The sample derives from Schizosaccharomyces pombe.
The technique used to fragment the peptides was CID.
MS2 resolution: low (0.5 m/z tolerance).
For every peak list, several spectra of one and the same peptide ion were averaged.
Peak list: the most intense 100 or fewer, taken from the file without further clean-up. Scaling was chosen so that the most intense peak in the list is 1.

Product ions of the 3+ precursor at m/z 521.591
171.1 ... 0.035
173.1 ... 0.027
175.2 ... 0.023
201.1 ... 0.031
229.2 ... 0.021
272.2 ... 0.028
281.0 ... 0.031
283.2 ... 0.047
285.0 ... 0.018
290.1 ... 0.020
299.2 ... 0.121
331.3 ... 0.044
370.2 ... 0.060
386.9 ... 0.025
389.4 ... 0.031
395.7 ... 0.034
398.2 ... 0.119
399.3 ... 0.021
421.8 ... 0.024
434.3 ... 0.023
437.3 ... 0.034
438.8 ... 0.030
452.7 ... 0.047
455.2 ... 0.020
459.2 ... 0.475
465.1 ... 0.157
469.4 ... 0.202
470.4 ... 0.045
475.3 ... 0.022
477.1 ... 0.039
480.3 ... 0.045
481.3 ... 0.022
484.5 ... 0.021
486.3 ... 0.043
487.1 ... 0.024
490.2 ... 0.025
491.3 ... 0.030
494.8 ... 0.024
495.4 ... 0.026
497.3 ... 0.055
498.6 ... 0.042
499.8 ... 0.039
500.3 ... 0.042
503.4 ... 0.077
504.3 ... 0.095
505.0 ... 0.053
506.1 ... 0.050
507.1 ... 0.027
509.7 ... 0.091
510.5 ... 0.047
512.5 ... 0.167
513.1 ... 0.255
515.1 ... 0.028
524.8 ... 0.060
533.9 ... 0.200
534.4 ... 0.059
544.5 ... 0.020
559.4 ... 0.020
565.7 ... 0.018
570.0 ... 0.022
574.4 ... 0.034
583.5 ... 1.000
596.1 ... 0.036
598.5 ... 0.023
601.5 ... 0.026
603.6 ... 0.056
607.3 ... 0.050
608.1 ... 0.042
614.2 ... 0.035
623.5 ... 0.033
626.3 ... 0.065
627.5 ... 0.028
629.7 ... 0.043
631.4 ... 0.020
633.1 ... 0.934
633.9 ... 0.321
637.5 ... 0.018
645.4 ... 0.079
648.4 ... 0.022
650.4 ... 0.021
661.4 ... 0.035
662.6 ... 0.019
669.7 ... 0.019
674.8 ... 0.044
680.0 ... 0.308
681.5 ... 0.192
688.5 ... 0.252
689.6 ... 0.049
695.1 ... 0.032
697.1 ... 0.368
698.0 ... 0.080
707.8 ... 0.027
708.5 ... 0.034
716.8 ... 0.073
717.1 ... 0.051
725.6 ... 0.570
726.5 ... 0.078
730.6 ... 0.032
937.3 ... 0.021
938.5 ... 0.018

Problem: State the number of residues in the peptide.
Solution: Residues: 13.

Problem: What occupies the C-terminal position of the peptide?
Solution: R, that is, arginine.

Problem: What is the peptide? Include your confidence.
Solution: LGQVVEFESHFDR (almost certain, 99%)

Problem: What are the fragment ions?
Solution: 175.2 is y1 +R, 290.1 is y2 +D, 437.3 is y3 +F, 661.4 is y5 +SH, 937.3 is y7 +FE, 469.4 is y7^2, 533.9 is y8^2 +E, 583.5 is y9^2 +V, 633.1 is y10^2 +V, 697.1 is y11^2 +Q, 465.1 is y11^3, 725.6 is y12^2 +G, 171.1 is b2 +LG, 299.2 is b3 +Q, 398.2 is b4 +V, 497.3 is b5 +V, 626.3 is b6 +E, 399.3 is b4 isotope, 662.6 is y5 isotope

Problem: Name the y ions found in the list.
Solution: y1, y2, y3, y5, y7, y8, y9, y10, y11 and y12.

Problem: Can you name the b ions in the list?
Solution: b2, b3, b4, b5 and b6.

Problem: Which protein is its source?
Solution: Uncharacterized oxidoreductase C115.03 (SPBC115.03, O42896), residues 146 to 158.